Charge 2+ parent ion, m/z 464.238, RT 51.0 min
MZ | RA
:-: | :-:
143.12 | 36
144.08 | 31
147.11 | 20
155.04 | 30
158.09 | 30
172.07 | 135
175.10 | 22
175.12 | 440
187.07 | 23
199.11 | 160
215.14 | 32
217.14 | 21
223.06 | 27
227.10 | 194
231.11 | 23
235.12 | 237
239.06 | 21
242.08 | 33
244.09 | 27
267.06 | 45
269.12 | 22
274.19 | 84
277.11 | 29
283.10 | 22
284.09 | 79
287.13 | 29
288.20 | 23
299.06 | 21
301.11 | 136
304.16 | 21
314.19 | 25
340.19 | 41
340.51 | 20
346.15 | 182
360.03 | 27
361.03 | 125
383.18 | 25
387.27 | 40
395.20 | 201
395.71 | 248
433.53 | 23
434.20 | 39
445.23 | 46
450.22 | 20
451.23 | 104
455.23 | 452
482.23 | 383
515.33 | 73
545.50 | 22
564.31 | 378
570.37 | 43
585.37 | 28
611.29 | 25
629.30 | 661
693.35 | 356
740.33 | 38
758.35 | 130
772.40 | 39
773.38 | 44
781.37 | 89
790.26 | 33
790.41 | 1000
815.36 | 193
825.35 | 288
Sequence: HPELFER (0.99)
Elemental formula: C42H62N12O12 | Calculated mass: 926.4610 Da | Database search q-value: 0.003 | Order not shown by the fragments: none
Peaks accounted for: 158.09 = y1-NH3+, 175.12 = y1+, 199.11 = internal-PE-CO, 227.10 = internal-PE, 235.12 = b2+, 287.13 = y2-NH3+, 304.16 = y2+, 340.19 = internal-PEL, 346.15 = b3-H2O+, 395.71 = y6++, 434.20 = y3-NH3+, 451.23 = y3+, 455.23 = precursor-H2O++, 564.31 = y4+, 693.35 = y5+, 772.40 = y6-H2O+, 773.38 = y6-NH3+, 790.41 = y6+

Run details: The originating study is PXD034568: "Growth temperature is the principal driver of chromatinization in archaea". The study asks what drives the large variation in nucleoid-associated protein (NAP) abundance across archaea, combining phylogenomics with quantitative proteomics. This deposit holds whole-cell extract proteomes of Methanomassiliicoccus luminyensis, used to measure relative NAP investment as a fraction of total protein. Proteolysis: trypsin. How were the spectra acquired? On Q Exactive, using HCD.